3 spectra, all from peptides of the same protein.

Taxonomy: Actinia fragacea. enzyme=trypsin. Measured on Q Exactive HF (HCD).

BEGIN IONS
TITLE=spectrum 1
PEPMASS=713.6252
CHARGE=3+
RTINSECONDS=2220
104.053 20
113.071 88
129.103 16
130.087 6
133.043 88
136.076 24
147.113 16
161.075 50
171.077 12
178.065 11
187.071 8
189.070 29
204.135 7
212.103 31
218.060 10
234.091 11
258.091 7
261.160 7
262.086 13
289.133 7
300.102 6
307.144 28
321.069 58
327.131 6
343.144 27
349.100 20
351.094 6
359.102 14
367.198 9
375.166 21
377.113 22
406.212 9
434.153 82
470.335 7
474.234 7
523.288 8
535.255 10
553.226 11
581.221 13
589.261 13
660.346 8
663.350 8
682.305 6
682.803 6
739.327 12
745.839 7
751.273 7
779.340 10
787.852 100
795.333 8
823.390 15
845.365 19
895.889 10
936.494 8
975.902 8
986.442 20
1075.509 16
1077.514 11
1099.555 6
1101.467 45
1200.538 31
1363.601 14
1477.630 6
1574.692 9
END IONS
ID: GMC[Carbamidomethyl]TDPNYVDYC[Carbamidomethyl]KEVC[Carbamidomethyl]K, probability 0.99
Annotated peaks: 104.053 -> imm. M, 129.103 -> y1-H2O, 130.087 -> y1-NH3, 133.043 -> imm. C(cam), 136.076 -> imm. Y, 147.113 -> y1, 161.075 -> a2, 189.070 -> b2, 212.103 -> int PN, 234.091 -> int C[Carbamidomethyl]T-CO, 262.086 -> int C[Carbamidomethyl]T, 289.133 -> y2-H2O, 307.144 -> y2, 327.131 -> int DPN, 349.100 -> b3, 359.102 -> int C[Carbamidomethyl]TD-H2O, 375.166 -> int PNY, 377.113 -> int C[Carbamidomethyl]TD, 406.212 -> y3, 474.234 -> int PNYV, 535.255 -> y4, 589.261 -> int PNYVD, 663.350 -> y5, 682.305 -> y10++, 682.803 -> y10++ isotope, 739.327 -> y11++, 779.340 -> y12-NH3++, 787.852 -> y12++, 845.365 -> y13++, 895.889 -> y14++, 975.902 -> y15++, 986.442 -> y7, 1101.467 -> y8, 1200.538 -> y9, 1363.601 -> y10, 1574.692 -> y12

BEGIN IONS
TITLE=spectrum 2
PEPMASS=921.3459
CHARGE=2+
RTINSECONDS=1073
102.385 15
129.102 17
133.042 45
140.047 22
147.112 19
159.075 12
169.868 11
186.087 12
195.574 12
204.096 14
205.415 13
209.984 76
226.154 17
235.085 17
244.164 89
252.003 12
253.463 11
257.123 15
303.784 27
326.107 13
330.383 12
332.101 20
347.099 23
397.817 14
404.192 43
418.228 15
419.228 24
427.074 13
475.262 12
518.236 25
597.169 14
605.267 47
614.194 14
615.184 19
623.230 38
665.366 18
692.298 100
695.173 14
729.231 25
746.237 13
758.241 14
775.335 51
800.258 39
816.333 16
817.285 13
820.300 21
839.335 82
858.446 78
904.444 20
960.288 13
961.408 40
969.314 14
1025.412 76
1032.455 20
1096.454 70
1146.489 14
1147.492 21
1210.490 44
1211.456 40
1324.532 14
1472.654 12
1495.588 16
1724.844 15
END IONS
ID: GEC[Carbamidomethyl]GNNNAWM[Oxidation]SSNC[Carbamidomethyl]PK, probability 0.99
Annotated peaks: 129.102 -> y1-H2O, 133.042 -> imm. C(cam), 147.112 -> y1, 159.075 -> a2, 186.087 -> int NA, 226.154 -> y2-H2O, 244.164 -> y2, 332.101 -> int C[Carbamidomethyl]GN, 347.099 -> b3, 404.192 -> y3, 518.236 -> y4, 605.267 -> y5, 614.194 -> b6-H2O, 615.184 -> b6-NH3, 692.298 -> y6, 775.335 -> y7-CH4SO, 800.258 -> b8-NH3, 817.285 -> b8, 839.335 -> y7, 961.408 -> y8-CH4SO, 1025.412 -> y8, 1032.455 -> y9-CH4SO, 1096.454 -> y9, 1146.489 -> y10-CH4SO, 1210.490 -> y10, 1324.532 -> y11, 1495.588 -> y13

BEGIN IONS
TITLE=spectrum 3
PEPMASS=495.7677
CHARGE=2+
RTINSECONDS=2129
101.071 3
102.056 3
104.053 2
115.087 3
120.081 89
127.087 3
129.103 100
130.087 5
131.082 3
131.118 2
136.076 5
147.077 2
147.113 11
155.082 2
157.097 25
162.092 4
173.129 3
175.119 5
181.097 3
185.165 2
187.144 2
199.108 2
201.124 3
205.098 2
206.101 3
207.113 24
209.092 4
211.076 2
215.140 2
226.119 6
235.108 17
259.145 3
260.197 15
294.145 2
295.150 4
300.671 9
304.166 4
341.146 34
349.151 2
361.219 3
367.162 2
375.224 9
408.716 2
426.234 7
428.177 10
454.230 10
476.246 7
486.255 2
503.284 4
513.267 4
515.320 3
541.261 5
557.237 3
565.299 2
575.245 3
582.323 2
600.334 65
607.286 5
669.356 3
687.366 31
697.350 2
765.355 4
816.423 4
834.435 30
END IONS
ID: GVFSPQDIK, probability 0.99
Annotated peaks: 101.071 -> imm. Q, 120.081 -> imm. F, 129.103 -> a2, 130.087 -> y1-NH3, 147.113 -> y1, 157.097 -> b2, 207.113 -> int FS-CO, 226.119 -> int PQ, 235.108 -> int FS, 260.197 -> y2, 300.671 -> y5++, 304.166 -> b3, 341.146 -> int PQD, 375.224 -> y3, 408.716 -> y7-H2O++, 428.177 -> int SPQD, 454.230 -> int PQDI, 486.255 -> y4-NH3, 503.284 -> y4, 582.323 -> y5-H2O, 600.334 -> y5, 669.356 -> y6-H2O, 687.366 -> y6, 816.423 -> y7-H2O, 834.435 -> y7

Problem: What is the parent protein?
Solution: Metalloendopeptidase (LOC116290089, A0A6P8HBG8, Actinia tenebrosa).

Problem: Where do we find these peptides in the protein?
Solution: GVFSPQDIK (271-279), GECGNNNAWMSSNCPK (324-339), GMCTDPNYVDYCKEVCK (580-596).

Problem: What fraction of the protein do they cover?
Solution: Of the 602 residues in the protein, the peptides cover 42, or 7%.